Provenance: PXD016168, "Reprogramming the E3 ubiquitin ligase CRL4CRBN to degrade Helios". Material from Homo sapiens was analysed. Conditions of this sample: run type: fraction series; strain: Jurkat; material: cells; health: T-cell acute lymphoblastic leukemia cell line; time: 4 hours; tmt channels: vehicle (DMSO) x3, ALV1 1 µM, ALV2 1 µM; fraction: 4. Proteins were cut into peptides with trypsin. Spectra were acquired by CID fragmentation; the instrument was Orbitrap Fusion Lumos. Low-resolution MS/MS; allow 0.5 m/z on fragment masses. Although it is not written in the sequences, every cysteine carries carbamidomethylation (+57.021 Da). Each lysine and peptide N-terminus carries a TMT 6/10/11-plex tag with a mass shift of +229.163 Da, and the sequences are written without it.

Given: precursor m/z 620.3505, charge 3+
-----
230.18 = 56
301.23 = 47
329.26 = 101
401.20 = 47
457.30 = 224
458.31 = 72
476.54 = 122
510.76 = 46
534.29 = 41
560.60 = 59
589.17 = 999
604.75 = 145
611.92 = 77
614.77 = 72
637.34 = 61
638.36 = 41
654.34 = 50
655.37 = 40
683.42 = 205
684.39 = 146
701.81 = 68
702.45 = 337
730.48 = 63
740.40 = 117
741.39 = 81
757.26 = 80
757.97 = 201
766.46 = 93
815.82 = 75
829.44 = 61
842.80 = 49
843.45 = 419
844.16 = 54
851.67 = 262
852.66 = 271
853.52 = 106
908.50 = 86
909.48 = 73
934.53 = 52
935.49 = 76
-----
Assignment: VQPEGPAPSLPRPER (99%)
Monoisotopic mass: 1858.0264 Da
Error: +1.8 ppm
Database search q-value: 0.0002
Measured neutral mass: 1858.030 Da
Stretches of unproven order: P3-E4, P6-A7, P8-L10, P11-R12, P13-E14
Assignments: 301.23 (a1); 329.26 (b1); 401.20 (y3); 457.30 (b2); 458.31 (b2 isotope); 476.54 (y8++); 560.60 (y10++); 589.17 (y11++); 637.34 (y5-NH3); 654.34 (y5); 683.42 (b4); 701.81 (y13++); 740.40 (b5); 843.45 (b14++); 908.50 (b7); 934.53 (y8-NH3)